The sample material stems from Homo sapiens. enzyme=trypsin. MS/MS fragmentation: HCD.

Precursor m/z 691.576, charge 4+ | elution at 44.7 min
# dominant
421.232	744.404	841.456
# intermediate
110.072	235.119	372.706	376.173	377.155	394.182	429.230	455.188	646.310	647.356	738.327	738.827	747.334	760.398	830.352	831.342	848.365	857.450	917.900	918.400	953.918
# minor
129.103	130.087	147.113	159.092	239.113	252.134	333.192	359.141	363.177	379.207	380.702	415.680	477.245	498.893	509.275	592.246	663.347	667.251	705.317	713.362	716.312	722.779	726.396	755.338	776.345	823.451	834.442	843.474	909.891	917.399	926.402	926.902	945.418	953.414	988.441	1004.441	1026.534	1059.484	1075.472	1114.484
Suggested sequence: QQHPGGGADPWPHGAPM[Oxidation]GGAPPGLGSWK
Posterior probability: 0.90
Chemical formula: C123H175N37O35S
Calculated monoisotopic mass: 2762.2772 Da
Share of listed intensity explained: 77%
Source protein: Uronyl 2-sulfotransferase (UST, Q9Y2C2)
Position in protein: 5-32
Protein's organism: Homo sapiens
Order taken from the database: Q1-H3, P4-D9, W11-A15, P16-M17, G23-L24, G25-S26
Fragment ions: y8 2+ at 421.232; y8 at 841.456; y7 at 744.404; b9-NH3 at 831.342; b9-H2O at 830.352; b3 at 394.182; b9 at 848.365; b15 2+ at 747.334; internal PGGGAD at 455.188; b3-H2O at 376.173; b15-NH3 2+ at 738.827; Imm-H at 110.072; y6 at 647.356; b3-NH3 at 377.155; y7 2+ at 372.706; b20-NH3 2+ isotope at 953.918; internal HP at 235.119; b19-H2O 2+ 2nd isotope at 918.400; internal PWPHGA at 646.310; b19-H2O 2+ isotope at 917.900; b15-H2O 2+ at 738.327; b20-NH3 2+ at 953.414; b10 at 945.418; b19 2+ isotope at 926.902; Imm-W at 159.092; internal QHP at 363.177; y4 at 477.245; y1-H2O at 129.103; b9-H2O 2+ at 415.680; b19 2+ at 926.402; b2-H2O at 239.113; b8-NH3 at 716.312; y1 at 147.113; y8-H2O at 823.451; b19-H2O 2+ at 917.399; y7-H2O at 726.396; y1-NH3 at 130.087; y2 at 333.192; y11 at 1026.534; internal PPG at 252.134; internal PPGLGS at 509.275